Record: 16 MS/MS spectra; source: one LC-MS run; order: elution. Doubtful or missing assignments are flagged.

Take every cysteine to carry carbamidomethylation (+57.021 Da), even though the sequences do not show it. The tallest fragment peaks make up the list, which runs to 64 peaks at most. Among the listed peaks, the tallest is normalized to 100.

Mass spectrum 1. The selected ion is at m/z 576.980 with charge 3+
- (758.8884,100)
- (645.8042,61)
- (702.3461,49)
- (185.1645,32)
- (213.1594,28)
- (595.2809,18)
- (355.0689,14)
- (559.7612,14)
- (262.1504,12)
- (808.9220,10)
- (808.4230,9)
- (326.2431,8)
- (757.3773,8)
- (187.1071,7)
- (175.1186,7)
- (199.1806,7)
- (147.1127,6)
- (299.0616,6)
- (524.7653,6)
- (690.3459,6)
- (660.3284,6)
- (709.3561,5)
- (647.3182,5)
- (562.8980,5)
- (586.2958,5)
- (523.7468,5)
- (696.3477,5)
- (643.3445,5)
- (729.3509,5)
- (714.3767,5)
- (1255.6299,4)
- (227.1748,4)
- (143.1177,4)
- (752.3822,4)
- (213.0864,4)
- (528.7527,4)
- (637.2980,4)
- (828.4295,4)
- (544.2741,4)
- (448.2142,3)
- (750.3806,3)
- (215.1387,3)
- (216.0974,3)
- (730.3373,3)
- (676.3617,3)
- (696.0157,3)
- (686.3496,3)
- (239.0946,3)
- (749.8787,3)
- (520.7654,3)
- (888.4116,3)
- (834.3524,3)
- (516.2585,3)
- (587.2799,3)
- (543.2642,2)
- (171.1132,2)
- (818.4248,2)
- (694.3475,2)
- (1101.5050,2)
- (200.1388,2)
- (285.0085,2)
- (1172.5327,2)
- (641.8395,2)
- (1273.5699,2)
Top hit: LVIITAGARQ(+0.98)QEGESR (50%); or LVIITAGARQQ(+0.98)EGESR (45%)
Fragment ions (top candidate): 758.8884 y14^2, 645.8042 y12^2, 702.3461 y13^2, 185.1645 a2, 213.1594 b2, 595.2809 y11^2, 559.7612 y10^2, 262.1504 y2, 808.9220 y15^2+i, 808.4230 y15^2, 326.2431 b3, 175.1186 y1, 199.1806 internal-II-CO, 227.1748 internal-II, 448.2142 y4, 750.3806 y14-NH3^2, 215.1387 internal-IT, 216.0974 y4-NH3^2, 749.8787 y14-H2O^2, 834.3524 y7, 1172.5327 y11-NH3, 1273.5699 y12-NH3

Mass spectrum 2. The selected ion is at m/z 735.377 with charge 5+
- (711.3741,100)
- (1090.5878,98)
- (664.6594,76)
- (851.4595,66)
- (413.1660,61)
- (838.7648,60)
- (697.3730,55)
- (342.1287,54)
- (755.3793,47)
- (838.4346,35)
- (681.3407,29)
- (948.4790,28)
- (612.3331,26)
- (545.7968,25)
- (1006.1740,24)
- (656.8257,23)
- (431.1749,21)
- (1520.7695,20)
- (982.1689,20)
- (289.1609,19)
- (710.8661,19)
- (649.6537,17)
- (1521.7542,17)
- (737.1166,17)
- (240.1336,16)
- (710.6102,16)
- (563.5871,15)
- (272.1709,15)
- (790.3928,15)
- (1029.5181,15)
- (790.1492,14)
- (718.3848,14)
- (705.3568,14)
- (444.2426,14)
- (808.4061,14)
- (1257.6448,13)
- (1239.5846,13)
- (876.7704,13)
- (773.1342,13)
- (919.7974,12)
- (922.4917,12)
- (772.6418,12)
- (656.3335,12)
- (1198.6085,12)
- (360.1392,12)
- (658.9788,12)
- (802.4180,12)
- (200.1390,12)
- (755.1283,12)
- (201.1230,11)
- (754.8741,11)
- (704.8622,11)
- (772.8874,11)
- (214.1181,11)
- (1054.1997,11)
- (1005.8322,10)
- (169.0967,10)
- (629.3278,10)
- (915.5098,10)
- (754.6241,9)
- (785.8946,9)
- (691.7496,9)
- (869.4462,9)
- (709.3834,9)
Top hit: VTTAAAAAATSQDPEQHLTELREPAPGTNQRQPSK with an M+1 precursor (85%)
Fragment ions: 838.7648 y22^3+i, 838.4346 y22^3, 948.4790 y25^3, 1006.1740 y27^3+i, 982.1689 y26^3, 1029.5181 y28^3, 705.3568 y13^2, 444.2426 b5, 1239.5846 b14-NH3, 876.7704 y23^3, 201.1230 b2, 1005.8322 y27^3

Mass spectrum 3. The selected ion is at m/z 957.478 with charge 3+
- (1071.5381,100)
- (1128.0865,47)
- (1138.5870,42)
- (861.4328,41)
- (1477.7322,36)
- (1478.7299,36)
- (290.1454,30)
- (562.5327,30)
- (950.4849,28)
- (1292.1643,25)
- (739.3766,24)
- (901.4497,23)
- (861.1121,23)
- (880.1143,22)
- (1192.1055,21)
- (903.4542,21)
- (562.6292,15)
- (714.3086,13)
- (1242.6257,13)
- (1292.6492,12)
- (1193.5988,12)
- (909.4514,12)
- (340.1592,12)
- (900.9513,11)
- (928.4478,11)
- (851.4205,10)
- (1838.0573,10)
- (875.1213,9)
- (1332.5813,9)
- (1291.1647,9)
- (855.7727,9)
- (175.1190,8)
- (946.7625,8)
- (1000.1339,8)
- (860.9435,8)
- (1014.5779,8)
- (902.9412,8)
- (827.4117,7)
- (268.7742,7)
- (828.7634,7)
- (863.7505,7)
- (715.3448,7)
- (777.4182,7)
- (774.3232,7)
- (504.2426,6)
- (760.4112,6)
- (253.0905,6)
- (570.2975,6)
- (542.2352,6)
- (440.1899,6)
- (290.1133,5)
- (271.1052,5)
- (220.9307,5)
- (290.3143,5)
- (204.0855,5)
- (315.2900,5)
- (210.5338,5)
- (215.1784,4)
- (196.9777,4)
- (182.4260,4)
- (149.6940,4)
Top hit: GSSGPTQINQVVSHPNQPLTITAHDDR with an M+1 precursor (90%)
Fragment ions: 1071.5381 y19^2, 1128.0865 y20^2, 1138.5870 y10, 1477.7322 y13, 1478.7299 y13+i, 290.1454 y2, 950.4849 y17^2, 739.3766 y13^2, 901.4497 y16^2+i, 880.1143 y24^3, 1192.1055 y21^2, 714.3086 y6, 1242.6257 y22^2, 340.1592 internal-PNQ, 900.9513 y16^2, 928.4478 y8, 851.4205 y15^2, 1291.1647 y23^2, 175.1190 y1, 827.4117 y7, 542.2352 y4, 271.1052 b4-H2O

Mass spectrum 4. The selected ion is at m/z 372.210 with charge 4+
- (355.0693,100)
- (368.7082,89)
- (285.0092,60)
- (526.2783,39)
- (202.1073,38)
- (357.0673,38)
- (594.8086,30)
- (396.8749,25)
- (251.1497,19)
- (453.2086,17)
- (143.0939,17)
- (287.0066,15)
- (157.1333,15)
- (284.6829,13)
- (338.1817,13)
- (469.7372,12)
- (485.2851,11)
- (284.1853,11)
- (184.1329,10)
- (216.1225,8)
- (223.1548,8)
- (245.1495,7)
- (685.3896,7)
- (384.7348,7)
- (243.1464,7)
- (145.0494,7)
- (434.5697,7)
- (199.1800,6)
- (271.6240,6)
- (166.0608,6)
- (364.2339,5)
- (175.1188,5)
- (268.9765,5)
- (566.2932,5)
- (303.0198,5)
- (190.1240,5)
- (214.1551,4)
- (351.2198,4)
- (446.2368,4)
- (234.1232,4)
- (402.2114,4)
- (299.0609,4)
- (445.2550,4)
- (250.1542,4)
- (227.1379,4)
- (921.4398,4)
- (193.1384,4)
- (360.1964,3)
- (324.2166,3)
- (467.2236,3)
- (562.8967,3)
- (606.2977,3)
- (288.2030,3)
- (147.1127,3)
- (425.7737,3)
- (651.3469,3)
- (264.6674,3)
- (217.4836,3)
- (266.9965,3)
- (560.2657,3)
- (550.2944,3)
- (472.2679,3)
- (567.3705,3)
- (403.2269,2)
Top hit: ALIHLSDLREYR (99%)
Fragment ions: 368.7082 y5^2, 526.2783 y8^2, 594.8086 y9^2, 396.8749 y9^3, 453.2086 internal-HLSD, 157.1333 a2, 338.1817 y2, 469.7372 y7^2, 434.5697 y10^3, 364.2339 internal-LIH, 175.1188 y1, 921.4398 y7-NH3, 360.1964 y5-NH3^2, 467.2236 y3, 606.2977 y4-NH3, 651.3469 y10^2, 472.2679 y11^3

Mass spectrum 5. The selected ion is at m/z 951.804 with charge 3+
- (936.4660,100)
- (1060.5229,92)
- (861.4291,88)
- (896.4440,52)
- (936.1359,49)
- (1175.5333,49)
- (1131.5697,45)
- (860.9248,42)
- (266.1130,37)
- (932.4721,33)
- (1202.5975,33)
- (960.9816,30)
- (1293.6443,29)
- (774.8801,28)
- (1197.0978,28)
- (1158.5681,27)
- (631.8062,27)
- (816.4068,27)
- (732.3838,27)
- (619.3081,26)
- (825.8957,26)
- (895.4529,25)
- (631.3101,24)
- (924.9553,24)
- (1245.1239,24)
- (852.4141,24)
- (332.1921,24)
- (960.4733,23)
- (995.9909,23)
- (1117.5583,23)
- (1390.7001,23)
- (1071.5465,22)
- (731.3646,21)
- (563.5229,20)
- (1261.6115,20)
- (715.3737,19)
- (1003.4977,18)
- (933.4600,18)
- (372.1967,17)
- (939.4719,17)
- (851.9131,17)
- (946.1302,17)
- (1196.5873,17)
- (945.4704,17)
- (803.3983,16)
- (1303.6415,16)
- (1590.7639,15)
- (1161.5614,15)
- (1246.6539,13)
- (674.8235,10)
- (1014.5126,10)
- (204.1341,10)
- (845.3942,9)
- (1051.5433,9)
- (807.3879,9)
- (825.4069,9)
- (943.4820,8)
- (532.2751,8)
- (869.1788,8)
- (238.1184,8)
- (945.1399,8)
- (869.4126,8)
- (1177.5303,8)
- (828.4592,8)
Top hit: (+42.01)-QPPPPAHRGPADSLSTAAGAAELSAEGAGK (90%)
Fragment ions: 1060.5229 y12, 861.4291 y9, 1131.5697 y13, 932.4721 y10, 1202.5975 y14, 1293.6443 y28^2, 1197.0978 b25^2, 732.3838 y8, 619.3081 y7, 1245.1239 y27^2, 332.1921 y4, 1390.7001 y16, 1261.6115 b26^2, 715.3737 y8-NH3, 1003.4977 y11, 946.1302 p-NH3^3, 1196.5873 y26^2, 1303.6415 y15, 1161.5614 b24^2, 204.1341 y2, 532.2751 y6

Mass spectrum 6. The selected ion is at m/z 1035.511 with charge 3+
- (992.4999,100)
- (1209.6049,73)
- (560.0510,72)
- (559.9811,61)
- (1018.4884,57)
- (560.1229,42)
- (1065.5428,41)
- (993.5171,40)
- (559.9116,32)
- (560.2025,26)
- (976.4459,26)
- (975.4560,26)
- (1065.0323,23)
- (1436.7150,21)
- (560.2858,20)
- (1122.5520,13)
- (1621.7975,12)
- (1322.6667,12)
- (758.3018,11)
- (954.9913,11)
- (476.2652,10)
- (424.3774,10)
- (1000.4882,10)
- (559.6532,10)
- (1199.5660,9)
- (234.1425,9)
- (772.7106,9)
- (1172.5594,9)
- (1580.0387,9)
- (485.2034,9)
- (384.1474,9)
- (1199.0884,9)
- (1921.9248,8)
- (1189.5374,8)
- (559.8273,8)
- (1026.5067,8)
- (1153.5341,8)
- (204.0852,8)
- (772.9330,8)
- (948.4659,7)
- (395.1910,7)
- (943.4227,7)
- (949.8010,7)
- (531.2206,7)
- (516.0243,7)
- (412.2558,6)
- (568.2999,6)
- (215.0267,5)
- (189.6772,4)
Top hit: TGQEYKPGNPPAEIGQNISSNSSASILESK with an M+1 precursor (90%)
Fragment ions: 1209.6049 y12, 1018.4884 y10-NH3, 1065.5428 y21^2+i, 975.4560 b9, 1065.0323 y21^2, 1436.7150 y14, 1122.5520 y11, 1621.7975 y16, 1322.6667 y13, 476.2652 y4, 234.1425 y2, 1199.0884 y24^2, 395.1910 internal-PPAE

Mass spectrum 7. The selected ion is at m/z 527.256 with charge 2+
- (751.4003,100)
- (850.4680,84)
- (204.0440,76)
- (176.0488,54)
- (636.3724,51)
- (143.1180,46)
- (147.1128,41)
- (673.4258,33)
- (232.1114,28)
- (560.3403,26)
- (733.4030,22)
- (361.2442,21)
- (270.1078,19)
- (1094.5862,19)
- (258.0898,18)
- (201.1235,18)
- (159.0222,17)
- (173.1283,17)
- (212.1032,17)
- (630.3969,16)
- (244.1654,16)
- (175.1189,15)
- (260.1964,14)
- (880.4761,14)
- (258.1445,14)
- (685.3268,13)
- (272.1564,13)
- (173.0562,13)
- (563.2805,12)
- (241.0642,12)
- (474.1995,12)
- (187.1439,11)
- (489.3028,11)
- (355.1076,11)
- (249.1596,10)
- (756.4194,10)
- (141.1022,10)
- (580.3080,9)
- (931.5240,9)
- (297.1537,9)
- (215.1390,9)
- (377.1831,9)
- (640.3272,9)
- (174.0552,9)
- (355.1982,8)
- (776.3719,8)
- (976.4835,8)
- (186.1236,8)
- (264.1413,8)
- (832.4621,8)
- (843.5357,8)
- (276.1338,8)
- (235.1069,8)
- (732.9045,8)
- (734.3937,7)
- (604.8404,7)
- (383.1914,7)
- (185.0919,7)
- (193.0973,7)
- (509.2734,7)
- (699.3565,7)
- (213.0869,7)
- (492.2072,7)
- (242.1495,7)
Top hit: (+43.01)-CVDFQTLK (99%)
Fragment ions: 751.4003 y6, 850.4680 y7, 204.0440 b1, 176.0488 a1, 636.3724 y5, 147.1128 y1, 361.2442 y3, 260.1964 y2, 187.1439 internal-TL-CO, 489.3028 y4, 215.1390 internal-TL, 377.1831 internal-FQT, 832.4621 y7-H2O, 276.1338 internal-FQ, 492.2072 internal-DFQT

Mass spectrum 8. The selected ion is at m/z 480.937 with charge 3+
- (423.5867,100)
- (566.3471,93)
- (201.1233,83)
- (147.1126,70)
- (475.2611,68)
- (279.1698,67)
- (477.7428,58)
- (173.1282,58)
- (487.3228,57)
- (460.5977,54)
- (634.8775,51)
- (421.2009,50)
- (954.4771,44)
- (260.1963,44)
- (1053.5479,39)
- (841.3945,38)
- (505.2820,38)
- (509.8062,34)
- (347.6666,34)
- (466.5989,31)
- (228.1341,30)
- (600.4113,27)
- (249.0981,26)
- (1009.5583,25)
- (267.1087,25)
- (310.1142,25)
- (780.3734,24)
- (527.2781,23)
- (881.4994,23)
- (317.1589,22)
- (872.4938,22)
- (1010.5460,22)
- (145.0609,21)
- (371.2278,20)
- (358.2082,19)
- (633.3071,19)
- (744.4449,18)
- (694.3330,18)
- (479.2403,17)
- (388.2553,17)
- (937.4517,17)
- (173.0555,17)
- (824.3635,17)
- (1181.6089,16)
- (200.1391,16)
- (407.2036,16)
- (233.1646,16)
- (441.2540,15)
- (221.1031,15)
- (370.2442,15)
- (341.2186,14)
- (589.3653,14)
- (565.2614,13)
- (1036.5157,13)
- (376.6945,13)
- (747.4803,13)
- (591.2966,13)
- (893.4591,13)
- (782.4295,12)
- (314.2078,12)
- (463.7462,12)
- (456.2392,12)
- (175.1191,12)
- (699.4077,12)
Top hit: (+43.01)-EHLRDFLVQIK (99%)
Fragment ions: 423.5867 y10^3, 566.3471 y9^2, 147.1126 y1, 475.2611 p-NH3^3, 477.7428 b7^2, 487.3228 y4, 634.8775 y10^2, 421.2009 b6^2, 954.4771 b7, 260.1963 y2, 1053.5479 b8, 841.3945 b6, 509.8062 y8^2, 347.6666 b5^2, 228.1341 internal-VQ, 600.4113 y5, 310.1142 b2, 527.2781 b8^2, 145.0609 a1, 371.2278 y3-NH3, 694.3330 b5, 388.2553 y3, 937.4517 b7-NH3, 173.0555 b1, 824.3635 b6-NH3, 1181.6089 b9, 200.1391 internal-VQ-CO, 370.2442 y3-H2O, 341.2186 internal-LVQ, 1036.5157 b8-NH3, 747.4803 y6

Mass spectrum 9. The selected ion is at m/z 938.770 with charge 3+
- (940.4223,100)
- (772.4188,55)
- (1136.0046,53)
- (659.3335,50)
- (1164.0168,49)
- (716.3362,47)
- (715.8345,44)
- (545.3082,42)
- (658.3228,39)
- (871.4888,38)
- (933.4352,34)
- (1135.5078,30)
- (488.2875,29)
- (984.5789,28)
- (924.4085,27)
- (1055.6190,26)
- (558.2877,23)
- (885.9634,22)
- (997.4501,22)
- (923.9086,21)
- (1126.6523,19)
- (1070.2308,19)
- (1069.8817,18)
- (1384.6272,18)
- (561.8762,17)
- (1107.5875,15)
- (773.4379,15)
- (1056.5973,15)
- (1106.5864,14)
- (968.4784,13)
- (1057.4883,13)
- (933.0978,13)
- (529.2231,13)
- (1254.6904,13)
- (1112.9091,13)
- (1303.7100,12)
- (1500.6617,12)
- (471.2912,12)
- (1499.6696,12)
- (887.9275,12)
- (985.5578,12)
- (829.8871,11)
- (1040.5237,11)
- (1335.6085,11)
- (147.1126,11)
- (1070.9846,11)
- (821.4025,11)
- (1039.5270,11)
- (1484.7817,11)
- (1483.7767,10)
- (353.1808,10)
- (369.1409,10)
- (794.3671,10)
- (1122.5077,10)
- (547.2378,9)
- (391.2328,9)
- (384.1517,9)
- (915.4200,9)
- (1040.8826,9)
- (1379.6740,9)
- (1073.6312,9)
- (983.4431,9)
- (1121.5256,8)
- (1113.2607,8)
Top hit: (-17.03)-QSRPYRLATGSDDNCAAFFEGPPFK (90%)
Fragment ions: 1136.0046 b20^2+i, 1164.0168 b21^2, 716.3362 b13^2+i, 715.8345 b13^2, 545.3082 y5, 658.3228 b12^2, 933.4352 p-NH3^3+i, 1135.5078 b20^2, 488.2875 y4, 924.4085 b17^2+i, 997.4501 b18^2, 923.9086 b17^2, 1384.6272 y12, 968.4784 y8, 933.0978 p-NH3^3, 1500.6617 y13+i, 1499.6696 y13, 1040.5237 y9+i, 147.1126 y1, 1070.9846 b19^2, 1039.5270 y9, 391.2328 y3

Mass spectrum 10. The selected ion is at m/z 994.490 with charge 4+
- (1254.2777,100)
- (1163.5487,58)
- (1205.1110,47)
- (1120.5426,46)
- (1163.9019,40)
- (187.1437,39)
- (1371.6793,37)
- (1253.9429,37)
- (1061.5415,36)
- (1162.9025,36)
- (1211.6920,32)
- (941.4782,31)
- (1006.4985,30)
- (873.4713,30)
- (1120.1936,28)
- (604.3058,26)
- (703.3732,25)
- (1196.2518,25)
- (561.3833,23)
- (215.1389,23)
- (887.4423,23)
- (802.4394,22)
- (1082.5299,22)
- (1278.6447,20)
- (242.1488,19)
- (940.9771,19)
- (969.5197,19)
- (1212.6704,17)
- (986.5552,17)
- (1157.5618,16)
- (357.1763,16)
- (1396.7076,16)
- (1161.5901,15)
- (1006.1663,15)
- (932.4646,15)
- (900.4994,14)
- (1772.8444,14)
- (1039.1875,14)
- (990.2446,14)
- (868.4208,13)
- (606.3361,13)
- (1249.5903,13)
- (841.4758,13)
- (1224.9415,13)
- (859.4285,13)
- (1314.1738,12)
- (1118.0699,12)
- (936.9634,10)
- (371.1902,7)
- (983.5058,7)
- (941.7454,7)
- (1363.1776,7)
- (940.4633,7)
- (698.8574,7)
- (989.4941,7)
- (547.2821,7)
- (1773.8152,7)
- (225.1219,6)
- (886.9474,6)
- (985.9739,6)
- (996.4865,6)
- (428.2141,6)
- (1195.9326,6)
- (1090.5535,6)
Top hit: TLSSVQNEVQEALQRASTALSNEQQARRDCQEQAK with an M+1 precursor (50%)
Fragment ions: 1254.2777 y33^3+i, 187.1437 a2, 1371.6793 y11-H2O, 1253.9429 y33^3, 1162.9025 y30^3, 941.4782 b9-NH3, 1006.4985 y26^3+i, 1120.1936 y29^3, 215.1389 b2, 357.1763 internal-EVQ, 1006.1663 y26^3, 1039.1875 y27^3, 1224.9415 y32^3, 859.4285 b8, 371.1902 b4-H2O, 940.4633 b9-H2O, 428.2141 internal-VQEA, 1195.9326 y31^3

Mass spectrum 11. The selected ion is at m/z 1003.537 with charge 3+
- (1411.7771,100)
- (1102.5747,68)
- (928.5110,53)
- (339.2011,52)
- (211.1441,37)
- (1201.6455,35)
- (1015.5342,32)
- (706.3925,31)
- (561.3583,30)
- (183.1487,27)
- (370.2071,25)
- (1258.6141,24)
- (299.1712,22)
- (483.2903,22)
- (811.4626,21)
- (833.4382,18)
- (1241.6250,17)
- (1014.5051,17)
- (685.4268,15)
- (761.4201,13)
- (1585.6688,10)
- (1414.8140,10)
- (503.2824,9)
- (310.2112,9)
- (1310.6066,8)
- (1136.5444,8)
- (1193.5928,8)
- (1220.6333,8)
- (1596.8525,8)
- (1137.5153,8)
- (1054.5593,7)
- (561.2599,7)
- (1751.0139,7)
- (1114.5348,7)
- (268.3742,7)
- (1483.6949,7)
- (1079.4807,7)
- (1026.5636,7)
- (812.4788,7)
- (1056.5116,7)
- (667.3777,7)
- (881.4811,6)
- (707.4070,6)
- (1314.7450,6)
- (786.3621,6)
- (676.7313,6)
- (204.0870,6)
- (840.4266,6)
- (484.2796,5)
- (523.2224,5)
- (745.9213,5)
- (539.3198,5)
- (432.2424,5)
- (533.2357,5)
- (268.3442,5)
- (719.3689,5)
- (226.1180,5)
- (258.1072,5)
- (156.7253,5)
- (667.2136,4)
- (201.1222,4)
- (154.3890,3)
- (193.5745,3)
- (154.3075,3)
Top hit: NAIAITNISSSDAPLQPLVSSPSLQAAVDK with an M+1 precursor (90%)
Fragment ions: 1411.7771 y14, 1102.5747 y11, 928.5110 y9, 339.2011 internal-PLQ, 211.1441 internal-PL, 1201.6455 y12, 1015.5342 y10, 706.3925 y14^2, 183.1487 internal-PL-CO, 370.2071 b4, 1258.6141 b13, 299.1712 b3, 483.2903 b5, 811.4626 b8, 1241.6250 b13-NH3, 761.4201 y15-H2O^2, 503.2824 y5, 310.2112 internal-PLV, 1596.8525 b16, 1054.5593 b11-H2O, 881.4811 b9-NH3, 1314.7450 y13, 484.2796 internal-PLVSS, 432.2424 y4, 226.1180 internal-QP, 201.1222 internal-IS

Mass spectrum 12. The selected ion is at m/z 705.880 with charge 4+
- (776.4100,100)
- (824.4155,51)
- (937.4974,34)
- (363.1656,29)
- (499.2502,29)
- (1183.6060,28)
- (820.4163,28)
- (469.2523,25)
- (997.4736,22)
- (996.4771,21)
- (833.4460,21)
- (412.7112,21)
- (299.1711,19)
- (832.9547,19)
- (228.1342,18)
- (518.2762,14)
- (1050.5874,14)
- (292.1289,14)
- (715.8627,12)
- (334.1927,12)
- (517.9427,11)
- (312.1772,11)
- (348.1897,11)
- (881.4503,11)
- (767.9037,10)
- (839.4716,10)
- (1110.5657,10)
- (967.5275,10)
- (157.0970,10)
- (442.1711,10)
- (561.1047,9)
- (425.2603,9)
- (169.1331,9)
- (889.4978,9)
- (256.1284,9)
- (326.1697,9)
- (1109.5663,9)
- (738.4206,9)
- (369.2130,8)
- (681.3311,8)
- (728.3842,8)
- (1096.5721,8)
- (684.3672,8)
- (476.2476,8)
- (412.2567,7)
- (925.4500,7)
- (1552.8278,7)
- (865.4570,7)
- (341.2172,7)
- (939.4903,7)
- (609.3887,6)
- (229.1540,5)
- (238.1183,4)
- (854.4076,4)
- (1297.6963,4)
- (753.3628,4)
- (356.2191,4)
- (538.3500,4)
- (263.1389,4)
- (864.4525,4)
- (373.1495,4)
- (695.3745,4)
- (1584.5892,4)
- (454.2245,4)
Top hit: (+42.01)-M(+15.99)SSLQPVELLLPSALSEQTEALIHR (90%)
Fragment ions: 776.4100 y14^2, 1183.6060 y10, 832.9547 y15^2, 518.2762 y14^3+i, 517.9427 y14^3, 312.1772 y2, 767.9037 y14-NH3^2, 839.4716 y7, 967.5275 y8, 425.2603 y3, 889.4978 y16^2, 256.1284 internal-PSA, 326.1697 internal-PVE, 738.4206 y6, 369.2130 internal-LPSA, 1096.5721 y9, 684.3672 y12^2, 609.3887 y5, 238.1183 internal-PSA-H2O, 356.2191 internal-ELL, 538.3500 y4

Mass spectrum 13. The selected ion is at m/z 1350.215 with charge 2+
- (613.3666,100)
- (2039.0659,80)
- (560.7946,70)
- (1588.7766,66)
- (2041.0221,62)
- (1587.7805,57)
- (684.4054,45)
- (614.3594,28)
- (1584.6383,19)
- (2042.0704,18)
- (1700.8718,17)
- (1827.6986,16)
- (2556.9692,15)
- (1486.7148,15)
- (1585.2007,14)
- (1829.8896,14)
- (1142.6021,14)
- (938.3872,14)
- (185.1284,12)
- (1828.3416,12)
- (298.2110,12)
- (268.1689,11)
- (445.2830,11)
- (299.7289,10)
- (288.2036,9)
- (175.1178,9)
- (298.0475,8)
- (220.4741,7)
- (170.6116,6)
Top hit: AILFSQPLQITDTQQGCIAPVELR with an M+1 precursor (90%)
Fragment ions: 613.3666 y5, 2039.0659 y18, 1588.7766 y14+i, 1587.7805 y14, 684.4054 y6, 1700.8718 y15, 1142.6021 y10, 185.1284 b2, 298.2110 b3, 445.2830 b4, 288.2036 y2, 175.1178 y1

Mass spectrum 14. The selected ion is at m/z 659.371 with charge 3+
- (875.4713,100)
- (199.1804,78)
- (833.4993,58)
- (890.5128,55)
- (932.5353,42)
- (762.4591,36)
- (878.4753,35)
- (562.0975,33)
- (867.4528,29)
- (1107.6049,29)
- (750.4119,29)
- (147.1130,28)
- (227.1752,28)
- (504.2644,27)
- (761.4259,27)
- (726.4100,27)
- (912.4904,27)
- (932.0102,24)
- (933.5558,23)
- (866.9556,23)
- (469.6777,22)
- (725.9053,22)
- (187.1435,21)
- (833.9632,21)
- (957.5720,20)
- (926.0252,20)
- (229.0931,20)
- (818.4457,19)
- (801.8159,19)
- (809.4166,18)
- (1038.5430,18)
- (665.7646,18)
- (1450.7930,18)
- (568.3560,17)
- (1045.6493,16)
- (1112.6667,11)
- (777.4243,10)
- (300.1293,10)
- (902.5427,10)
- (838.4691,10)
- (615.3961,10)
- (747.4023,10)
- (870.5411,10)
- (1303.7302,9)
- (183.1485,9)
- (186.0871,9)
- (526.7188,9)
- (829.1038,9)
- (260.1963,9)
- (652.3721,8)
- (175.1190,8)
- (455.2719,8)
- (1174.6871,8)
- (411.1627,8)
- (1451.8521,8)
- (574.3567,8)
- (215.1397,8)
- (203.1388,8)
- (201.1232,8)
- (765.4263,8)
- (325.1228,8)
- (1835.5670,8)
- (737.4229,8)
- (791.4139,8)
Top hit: LLNNAFEELVAFQRALK (99%)
Fragment ions: 875.4713 y15^2, 199.1804 a2, 833.4993 y7, 762.4591 y6, 867.4528 y15-NH3^2+i, 147.1130 y1, 227.1752 b2, 761.4259 y13^2, 726.4100 y12^2+i, 932.0102 y16^2, 866.9556 y15-NH3^2, 725.9053 y12^2, 229.0931 internal-NN, 818.4457 y14^2, 1450.7930 y12, 1045.6493 y9, 300.1293 internal-NNA, 615.3961 y5, 1303.7302 y11, 186.0871 internal-NA, 260.1963 y2, 652.3721 y11^2, 1174.6871 y10

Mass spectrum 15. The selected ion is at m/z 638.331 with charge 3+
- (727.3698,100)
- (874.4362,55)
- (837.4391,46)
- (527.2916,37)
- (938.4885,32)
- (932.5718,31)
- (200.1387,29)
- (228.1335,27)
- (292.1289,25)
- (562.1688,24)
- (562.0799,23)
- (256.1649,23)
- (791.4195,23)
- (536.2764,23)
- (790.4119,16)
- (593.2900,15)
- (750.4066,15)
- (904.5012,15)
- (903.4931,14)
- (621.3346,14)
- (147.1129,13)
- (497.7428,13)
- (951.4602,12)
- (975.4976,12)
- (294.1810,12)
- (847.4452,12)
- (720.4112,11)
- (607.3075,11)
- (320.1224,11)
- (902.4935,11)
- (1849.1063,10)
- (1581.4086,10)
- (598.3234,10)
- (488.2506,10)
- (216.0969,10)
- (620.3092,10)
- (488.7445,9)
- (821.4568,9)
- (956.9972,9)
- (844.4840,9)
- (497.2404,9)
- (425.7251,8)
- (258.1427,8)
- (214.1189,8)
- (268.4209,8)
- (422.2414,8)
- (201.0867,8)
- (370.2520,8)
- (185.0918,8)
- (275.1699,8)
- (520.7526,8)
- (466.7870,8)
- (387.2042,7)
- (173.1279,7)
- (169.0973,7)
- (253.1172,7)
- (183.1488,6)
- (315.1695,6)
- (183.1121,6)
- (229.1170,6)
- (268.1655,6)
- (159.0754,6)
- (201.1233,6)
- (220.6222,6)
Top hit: (+43.01)-DRLVAEFTTSLTNFQK (99%)
Fragment ions: 727.3698 b6, 874.4362 b7, 837.4391 y7, 527.2916 b4, 938.4885 y8, 791.4195 y14-NH3^2, 536.2764 y4, 750.4066 y6, 147.1129 y1, 975.4976 b8, 598.3234 b5, 488.2506 b8^2, 216.0969 internal-TN, 620.3092 y5-NH3, 258.1427 y2-NH3, 422.2414 y3, 201.0867 internal-AE, 275.1699 y2, 173.1279 internal-SL-CO, 183.1121 internal-SL-H2O, 201.1233 internal-SL

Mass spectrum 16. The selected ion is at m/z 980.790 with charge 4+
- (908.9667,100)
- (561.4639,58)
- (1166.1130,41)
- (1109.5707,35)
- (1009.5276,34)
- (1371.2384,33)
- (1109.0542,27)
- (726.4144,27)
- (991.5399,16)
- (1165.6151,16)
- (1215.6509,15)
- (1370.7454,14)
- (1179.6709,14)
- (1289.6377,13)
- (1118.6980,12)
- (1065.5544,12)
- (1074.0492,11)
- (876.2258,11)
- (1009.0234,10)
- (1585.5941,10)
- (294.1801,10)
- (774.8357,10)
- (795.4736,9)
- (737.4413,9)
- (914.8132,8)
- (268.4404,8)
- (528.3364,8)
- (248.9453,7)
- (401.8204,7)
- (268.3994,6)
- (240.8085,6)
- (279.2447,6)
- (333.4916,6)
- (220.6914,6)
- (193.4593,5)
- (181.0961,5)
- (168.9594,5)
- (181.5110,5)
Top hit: LTALQAQPGSIVPTLVLAESLPGATTRQDQ(+0.98)VEQFLAR (30%); or LTALQAQPGSIVPTLVLAESLPGATTRQDQVEQ(+0.98)FLAR (25%)
Fragment ions (top candidate): 1166.1130 y21^2, 1109.5707 y20^2, 1009.5276 y18^2, 1371.2384 y25^2, 726.4144 b7, 991.5399 y8, 1215.6509 y22^2, 1179.6709 b12, 1065.5544 y19-NH3^2, 1074.0492 y19^2

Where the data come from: Material from Homo sapiens was analysed. The sample: strain: NB4; material: cells; medium: RPMI-1640; method: label-free nanoLC-MS/MS, Q Exactive, Top10 HCD. Enzymatic digestion was performed using trypsin. Fragment ions were generated by HCD.